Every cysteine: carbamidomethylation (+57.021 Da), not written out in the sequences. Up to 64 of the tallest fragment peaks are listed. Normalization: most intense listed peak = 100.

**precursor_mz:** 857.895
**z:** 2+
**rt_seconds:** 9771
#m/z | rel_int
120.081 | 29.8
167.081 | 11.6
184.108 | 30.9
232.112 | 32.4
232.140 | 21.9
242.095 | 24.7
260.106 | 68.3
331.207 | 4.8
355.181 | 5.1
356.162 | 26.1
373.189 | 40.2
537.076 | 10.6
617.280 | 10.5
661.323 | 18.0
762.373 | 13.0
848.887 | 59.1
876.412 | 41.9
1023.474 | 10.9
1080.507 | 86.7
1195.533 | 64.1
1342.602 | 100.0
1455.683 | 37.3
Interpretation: QMIFDGFNTSNEVGR (confidence 75%); else QMLFDGFNTSNEVGR (confidence 25%)
The sequence fits with Ile and with Leu.
Neutral mass: 1713.775 Da
Identified fragments, assuming the first:
ion	m/z
y12	1342.602
y10	1080.507
b2	260.106
y11	1195.533
precursor-H2O^2	848.887
y8	876.412
b3	373.189
y13	1455.683
a2	232.112
imm. F	120.081
b3-NH3	356.162
b2-H2O	242.095
y2	232.140
y6	661.323
y7	762.373
y9	1023.474
b5-H2O	617.280
b3-H2O	355.181
y3	331.207

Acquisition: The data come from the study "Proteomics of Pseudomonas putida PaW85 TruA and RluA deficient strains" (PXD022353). Species of origin: Pseudomonas putida KT2440. Recorded for this sample: strain: PaW85 (KT2440 isogenic); material: whole cells; genotype: wild type; medium: M9 glucose + casamino acids; time: mid-log phase. Digestion protease: trypsin. MS used: LTQ Orbitrap XL.